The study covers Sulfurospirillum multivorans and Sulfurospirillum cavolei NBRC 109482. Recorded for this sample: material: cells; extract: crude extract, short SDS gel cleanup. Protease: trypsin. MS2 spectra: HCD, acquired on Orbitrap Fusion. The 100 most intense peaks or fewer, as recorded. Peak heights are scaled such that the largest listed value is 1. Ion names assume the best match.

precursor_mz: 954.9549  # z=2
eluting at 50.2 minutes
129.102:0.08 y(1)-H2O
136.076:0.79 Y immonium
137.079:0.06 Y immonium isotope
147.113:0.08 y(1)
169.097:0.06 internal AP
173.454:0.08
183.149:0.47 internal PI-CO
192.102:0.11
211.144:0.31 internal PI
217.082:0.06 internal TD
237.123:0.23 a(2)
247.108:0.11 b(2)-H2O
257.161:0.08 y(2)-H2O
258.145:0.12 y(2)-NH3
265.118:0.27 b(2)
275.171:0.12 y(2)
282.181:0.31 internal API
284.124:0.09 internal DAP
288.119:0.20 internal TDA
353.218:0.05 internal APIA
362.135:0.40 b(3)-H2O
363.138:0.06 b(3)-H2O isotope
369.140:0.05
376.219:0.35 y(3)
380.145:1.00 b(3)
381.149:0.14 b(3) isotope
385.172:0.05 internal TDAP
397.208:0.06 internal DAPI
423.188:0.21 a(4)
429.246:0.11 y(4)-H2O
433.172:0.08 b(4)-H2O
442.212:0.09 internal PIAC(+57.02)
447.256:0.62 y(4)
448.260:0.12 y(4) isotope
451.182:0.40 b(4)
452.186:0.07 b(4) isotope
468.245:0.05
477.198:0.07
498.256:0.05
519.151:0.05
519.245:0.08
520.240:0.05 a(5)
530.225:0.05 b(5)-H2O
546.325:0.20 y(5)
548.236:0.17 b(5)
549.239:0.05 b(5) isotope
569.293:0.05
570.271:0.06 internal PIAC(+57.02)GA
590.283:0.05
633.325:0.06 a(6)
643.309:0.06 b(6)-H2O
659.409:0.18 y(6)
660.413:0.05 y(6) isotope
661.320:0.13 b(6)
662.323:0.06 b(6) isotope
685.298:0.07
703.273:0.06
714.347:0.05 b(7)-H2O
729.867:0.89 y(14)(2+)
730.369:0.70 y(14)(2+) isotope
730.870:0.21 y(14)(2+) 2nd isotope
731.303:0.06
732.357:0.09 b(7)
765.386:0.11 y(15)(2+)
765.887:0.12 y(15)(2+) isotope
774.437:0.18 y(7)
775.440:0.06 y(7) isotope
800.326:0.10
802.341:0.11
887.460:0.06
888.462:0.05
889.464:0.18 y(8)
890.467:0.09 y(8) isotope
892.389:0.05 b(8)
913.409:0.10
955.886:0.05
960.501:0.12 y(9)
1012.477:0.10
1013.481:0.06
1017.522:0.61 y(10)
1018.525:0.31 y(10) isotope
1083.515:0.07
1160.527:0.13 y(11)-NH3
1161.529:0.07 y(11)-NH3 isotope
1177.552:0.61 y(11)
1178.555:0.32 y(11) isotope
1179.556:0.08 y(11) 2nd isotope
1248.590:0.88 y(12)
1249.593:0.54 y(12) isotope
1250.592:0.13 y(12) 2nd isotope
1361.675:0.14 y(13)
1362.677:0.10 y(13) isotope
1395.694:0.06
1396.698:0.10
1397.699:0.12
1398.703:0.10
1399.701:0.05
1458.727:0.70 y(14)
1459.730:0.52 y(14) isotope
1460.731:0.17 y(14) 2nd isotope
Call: YTDAPIAC(+57.02)GADDLVATQK
How sure: 99%
Modified residues: carbamidomethylation on C8; Molecular formula: C81H129N21O30S; Monoisotopic mass: 1907.8935 Da; Intensity explained: 89%; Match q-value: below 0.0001; Protein match: Membrane-bound NiFe hydrogenase large subunit (hydB, A0AA86DZD7); Protein positions: 138-155; Organism: Sulfurospirillum multivorans; Observed mass: 1907.895 Da